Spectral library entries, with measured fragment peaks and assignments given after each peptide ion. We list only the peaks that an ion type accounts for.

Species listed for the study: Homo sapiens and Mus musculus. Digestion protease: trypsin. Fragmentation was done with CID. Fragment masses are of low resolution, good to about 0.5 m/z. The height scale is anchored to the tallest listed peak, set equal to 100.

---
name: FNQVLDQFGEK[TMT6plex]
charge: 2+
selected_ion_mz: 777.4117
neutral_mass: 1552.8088
Mz: [376.21,390.06,489.29,505.33,562.37,585.27,602.27,646.86,699.26,709.32,710.34,717.19,819.38,828.36,837.41,845.42,935.42,952.62,974.45,975.49,992.39,1049.53,1065.48,1164.77]
rel: [24,12,40,15,97,13,21,35,10,98,6,13,7,12,43,25,9,100,10,23,36,7,82,24]
label: ["y(1)","b(3)","b(4)","y(2)","y(3)","b(5)-NH3","b(5)","y(9)++","b(6)-H2O","y(4)","y(4) iso1","b(6)","y(5)-H2O","b(7)-NH3","y(5)","b(7)","y(6)-NH3","y(6)","b(8)-H2O","b(8)-NH3","b(8)","b(9)","y(7)","y(8)"]
Certainty: 99%

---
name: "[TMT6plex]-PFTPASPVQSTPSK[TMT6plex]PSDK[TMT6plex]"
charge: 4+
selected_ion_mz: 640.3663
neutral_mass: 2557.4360
Mz: [575.29,577.26,608.96,612.54,659.56,662.92,671.94,675.33,676.30,743.47,766.94,830.53,831.55]
rel: [4,17,100,10,10,16,3,7,2,2,8,14,5]
label: ["b(3)","y(12)+++","y(7)++","b(10)-H2O++","y(8)++","b(11)-H2O++","b(11)++","y(4)","y(4) iso1","b(5)","y(10)++","b(6)","b(6) iso1"]
Certainty: 99%